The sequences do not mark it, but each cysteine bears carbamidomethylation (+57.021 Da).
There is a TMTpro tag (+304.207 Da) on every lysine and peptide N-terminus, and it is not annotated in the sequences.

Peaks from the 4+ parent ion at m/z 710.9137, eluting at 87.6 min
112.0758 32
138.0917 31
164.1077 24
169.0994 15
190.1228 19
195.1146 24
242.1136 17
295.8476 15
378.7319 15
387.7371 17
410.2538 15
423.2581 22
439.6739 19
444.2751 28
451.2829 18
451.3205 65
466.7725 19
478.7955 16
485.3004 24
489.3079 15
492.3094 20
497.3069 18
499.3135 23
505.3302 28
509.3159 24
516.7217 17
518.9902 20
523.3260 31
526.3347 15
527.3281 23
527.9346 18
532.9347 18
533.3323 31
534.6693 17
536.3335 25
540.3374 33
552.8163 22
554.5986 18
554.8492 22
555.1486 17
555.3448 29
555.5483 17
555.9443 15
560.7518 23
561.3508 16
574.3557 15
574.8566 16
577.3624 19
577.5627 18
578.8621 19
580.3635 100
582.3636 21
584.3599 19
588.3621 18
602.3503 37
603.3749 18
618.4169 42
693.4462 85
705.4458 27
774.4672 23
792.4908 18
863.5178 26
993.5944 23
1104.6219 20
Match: SILSSASATVATVGQGISNVIEK (strong)
Modified residues: only the fixed ones
Error: +3.7 ppm
Matched intensity: 31%
Bonds covered: 9 of 22
Neutral mass: 2839.626 Da
Peaks accounted for: 451.32: y1; 497.31: y6^2+; 505.33: b2; 580.36: y2; 618.42: b3; 693.45: y3; 705.45: b4; 774.47: b5-H2O; 792.49: b5; 863.52: b6; 993.59: y6; 1104.62: b9-H2O

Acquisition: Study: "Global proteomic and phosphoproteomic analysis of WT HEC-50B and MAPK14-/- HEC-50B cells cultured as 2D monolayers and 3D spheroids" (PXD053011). Organism: Homo sapiens. Sample conditions: strain: HEC-50B; material: cells; time: 12 days culture; extract: phosphopeptides (Fe-NTA enrichment); mixed conditions: wild type and MAPK14 knockout, 2D monolayer and 3D spheroid; fraction: 2. The digest was prepared with trypsin. Spectra were acquired by HCD fragmentation; the instrument was Orbitrap Exploris 480.